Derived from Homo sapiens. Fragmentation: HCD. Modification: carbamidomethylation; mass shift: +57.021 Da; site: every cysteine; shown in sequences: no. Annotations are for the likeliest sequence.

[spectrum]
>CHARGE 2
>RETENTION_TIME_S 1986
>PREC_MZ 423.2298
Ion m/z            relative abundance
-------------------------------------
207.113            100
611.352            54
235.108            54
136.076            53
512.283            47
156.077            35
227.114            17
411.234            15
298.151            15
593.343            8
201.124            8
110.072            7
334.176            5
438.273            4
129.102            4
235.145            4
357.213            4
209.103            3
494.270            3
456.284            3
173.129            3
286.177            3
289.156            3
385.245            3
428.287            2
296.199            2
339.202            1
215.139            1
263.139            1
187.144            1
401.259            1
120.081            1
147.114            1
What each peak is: 156.077 is y(1), 227.114 is y(2), 298.151 is y(3), 411.234 is y(4), 512.283 is y(5), 611.352 is y(6), 235.108 is b(2), 334.176 is b(3), 209.103 is y(2)-H2O, 494.270 is y(5)-H2O, 593.343 is y(6)-H2O, 207.113 is a(2), 173.129 is internal-VT-CO, 187.144 is internal-TL-CO, 201.124 is internal-VT, 215.139 is internal-TL, 235.145 is internal-YV-CO, 263.139 is internal-YV, 286.177 is internal-TLA, 357.213 is internal-TLAA, 385.245 is internal-VTLA, 110.072 is imm. H, 136.076 is imm. Y
Shortlist:
1. AYVTLAAH - 99%
Molecular formula: C39H60N10O11; Cleavages seen: 6 of 7; Neutral mass: 844.445 Da; Residues the ladder does not order: A1-Y2